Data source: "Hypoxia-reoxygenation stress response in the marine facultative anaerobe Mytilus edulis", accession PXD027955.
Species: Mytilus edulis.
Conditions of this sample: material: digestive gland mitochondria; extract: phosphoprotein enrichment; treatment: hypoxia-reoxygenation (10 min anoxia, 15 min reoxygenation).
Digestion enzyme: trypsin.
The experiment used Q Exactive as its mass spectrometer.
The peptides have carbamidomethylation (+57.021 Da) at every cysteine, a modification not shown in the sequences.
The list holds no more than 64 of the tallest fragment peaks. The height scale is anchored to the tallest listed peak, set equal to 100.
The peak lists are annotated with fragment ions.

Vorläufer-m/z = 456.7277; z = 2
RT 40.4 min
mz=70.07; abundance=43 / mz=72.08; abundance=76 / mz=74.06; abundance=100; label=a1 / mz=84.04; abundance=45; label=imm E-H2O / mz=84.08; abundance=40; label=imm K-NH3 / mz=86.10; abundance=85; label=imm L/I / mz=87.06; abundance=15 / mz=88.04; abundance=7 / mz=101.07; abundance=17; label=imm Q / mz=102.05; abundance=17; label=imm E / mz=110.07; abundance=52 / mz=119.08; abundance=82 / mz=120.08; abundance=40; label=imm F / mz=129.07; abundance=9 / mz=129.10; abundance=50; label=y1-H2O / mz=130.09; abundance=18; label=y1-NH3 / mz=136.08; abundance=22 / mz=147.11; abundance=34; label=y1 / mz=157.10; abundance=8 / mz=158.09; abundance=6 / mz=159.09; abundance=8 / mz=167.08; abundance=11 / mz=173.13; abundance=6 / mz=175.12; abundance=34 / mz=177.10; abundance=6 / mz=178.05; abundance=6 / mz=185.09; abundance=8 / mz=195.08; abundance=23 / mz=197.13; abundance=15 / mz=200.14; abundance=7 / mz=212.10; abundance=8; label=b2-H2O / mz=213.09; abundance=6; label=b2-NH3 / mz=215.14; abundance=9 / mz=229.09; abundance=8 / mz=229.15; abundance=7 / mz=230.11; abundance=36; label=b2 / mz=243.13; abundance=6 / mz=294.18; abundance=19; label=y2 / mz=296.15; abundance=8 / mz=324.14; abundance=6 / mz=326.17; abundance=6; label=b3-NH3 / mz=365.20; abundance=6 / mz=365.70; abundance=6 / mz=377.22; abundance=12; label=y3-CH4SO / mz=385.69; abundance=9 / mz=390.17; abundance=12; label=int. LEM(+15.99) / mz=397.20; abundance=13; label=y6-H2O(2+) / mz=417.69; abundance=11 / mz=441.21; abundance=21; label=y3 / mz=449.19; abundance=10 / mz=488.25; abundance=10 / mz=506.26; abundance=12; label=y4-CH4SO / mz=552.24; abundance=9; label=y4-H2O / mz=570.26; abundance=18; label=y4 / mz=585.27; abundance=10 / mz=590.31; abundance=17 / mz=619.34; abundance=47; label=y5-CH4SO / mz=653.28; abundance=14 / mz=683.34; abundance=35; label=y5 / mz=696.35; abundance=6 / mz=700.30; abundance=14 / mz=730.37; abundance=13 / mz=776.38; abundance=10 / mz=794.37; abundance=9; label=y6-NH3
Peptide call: TQLEM(+15.99)FK
How sure: high
Modifications: oxidation on M5 | Calculated monoisotopic mass: 911.4423 Da | Bond coverage: 5 of 6 | Organism: Mytilus edulis | Observed mass: 911.441 Da